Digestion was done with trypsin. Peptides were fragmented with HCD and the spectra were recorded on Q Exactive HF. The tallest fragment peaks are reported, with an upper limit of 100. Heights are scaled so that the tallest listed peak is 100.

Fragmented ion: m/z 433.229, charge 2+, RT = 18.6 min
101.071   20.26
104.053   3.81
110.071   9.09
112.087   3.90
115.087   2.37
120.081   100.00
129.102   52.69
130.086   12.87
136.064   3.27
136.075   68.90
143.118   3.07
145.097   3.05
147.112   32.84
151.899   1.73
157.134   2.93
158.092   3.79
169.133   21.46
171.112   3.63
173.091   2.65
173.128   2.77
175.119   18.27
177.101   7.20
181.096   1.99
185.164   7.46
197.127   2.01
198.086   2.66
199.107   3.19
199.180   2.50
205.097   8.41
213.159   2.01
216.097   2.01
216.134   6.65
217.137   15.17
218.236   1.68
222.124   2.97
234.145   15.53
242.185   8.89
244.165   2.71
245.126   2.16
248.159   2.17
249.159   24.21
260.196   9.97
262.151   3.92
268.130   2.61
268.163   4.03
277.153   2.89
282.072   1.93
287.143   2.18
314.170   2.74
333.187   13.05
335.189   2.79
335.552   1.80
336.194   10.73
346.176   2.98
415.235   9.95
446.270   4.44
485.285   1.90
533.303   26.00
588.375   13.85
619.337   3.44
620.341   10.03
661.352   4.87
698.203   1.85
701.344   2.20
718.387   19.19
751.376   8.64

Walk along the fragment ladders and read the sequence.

Precursor neutral mass is 864.443 Da (m/z 433.229, charge state 2+).

Reading the y ions from the C-terminus, with water plus a proton (19.018) as the start:
y1 175.119: +156.101 = R
y2 262.151: +87.032 = S
y3 333.187: +71.036 = A
y4 446.270: +113.083 = L/I
y5 533.303: +87.033 = S
y7 718.387: +185.084 = a gap that may be A + N, or G + Q (this step gives no order)
Taking the last y ion from MH+ leaves 147.06 = F

What the steps support is F<gap 185.084>SLASR; they leave the rest open. Leu and Ile weigh the same, so both are written L.

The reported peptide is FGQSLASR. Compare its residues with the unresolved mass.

GQ weighs 185.080, for the gap of 185.084.
Its calculated mass is 864.445 Da, and the precursor gives 864.443.

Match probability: 99%
Peaks accounted for: 175.119 is y(1); 262.151 is y(2); 333.187 is y(3); 446.270 is y(4); 533.303 is y(5); 718.387 is y(7); 205.097 is b(2); 158.092 is y(1)-NH3; 245.126 is y(2)-NH3; 177.101 is a(2); 101.071 is immonium Q; 112.087 is immonium R-NH3; 120.081 is immonium F